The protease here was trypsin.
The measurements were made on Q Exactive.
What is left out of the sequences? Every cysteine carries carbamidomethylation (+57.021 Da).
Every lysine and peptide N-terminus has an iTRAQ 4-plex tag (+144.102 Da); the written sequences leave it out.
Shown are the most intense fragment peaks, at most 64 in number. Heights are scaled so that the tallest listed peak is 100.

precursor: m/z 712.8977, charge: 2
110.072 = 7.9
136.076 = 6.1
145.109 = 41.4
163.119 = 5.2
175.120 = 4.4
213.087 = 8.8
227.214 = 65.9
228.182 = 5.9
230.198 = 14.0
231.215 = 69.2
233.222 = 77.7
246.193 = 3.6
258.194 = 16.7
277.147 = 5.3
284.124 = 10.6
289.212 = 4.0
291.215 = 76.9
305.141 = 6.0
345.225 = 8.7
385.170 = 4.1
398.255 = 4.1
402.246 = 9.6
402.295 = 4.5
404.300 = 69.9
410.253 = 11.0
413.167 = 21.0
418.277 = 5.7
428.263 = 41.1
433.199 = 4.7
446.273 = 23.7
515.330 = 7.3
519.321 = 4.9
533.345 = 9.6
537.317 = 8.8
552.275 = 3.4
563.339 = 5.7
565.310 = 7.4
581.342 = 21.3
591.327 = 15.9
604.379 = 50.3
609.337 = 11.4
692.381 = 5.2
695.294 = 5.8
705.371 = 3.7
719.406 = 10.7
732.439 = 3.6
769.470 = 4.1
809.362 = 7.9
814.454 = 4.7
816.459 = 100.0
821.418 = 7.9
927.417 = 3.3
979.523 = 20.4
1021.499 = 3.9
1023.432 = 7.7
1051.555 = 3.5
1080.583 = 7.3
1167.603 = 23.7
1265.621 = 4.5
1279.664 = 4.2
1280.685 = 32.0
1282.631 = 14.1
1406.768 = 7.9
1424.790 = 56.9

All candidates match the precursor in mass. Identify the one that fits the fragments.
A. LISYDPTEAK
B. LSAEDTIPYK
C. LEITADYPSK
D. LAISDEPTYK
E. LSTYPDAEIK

LSTYPDAEIK, listed as E.

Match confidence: high, 99%
Matched peaks: y1 291.215, y2 404.300, y3 533.345, y4 604.379, y5 719.406, y6 816.459, y7 979.523, y9 1167.603, b1 258.194, b2 345.225, b3 446.273, b4 609.337, b6 821.418, b8 1021.499, y3-H2O 515.330, b3-H2O 428.263, b4-H2O 591.327, a1 230.198, a3 418.277, a4 581.342, prec 1424.790, int. PD 213.087, int. PDA 284.124, int. PDAE 413.167, imm(Y) 136.076, intact tag 145.109